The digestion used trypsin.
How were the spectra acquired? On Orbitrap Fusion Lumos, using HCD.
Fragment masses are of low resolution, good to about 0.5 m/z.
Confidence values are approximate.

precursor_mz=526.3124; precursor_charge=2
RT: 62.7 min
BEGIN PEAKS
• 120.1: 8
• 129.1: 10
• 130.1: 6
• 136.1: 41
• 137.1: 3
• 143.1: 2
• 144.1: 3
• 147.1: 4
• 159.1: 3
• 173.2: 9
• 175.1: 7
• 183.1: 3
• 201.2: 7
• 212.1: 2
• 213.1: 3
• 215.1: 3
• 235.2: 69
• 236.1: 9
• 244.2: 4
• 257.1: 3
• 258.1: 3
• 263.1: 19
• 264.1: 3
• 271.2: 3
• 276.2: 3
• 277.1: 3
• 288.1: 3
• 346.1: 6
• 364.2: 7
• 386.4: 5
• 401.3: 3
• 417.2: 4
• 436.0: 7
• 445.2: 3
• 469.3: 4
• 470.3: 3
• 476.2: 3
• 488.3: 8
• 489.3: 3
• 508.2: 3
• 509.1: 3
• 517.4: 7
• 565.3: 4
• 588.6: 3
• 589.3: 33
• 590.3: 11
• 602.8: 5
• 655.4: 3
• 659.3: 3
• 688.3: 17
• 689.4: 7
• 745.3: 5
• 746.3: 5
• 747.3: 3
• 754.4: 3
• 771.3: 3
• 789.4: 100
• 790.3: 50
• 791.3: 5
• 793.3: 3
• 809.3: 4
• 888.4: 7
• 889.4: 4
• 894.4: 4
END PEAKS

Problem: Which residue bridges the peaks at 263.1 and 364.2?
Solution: The spacing of 101.1 matches threonine (T), whose residue mass is 101.0.

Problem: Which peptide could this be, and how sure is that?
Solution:
  YVTVTSLLR (0.99)

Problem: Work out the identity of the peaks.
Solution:
175.1: y1 +R
288.1: y2 +L
401.3: y3 +L
488.3: y4 +S
589.3: y5 +T
688.3: y6 +V
789.4: y7 +T
263.1: b2 +YV
364.2: b3 +T
271.2: y2-NH3
771.3: y7-H2O
346.1: b3-H2O
445.2: b4-H2O
235.2: a2
489.3: y4+i
590.3: y5+i
689.4: y6+i
790.3: y7+i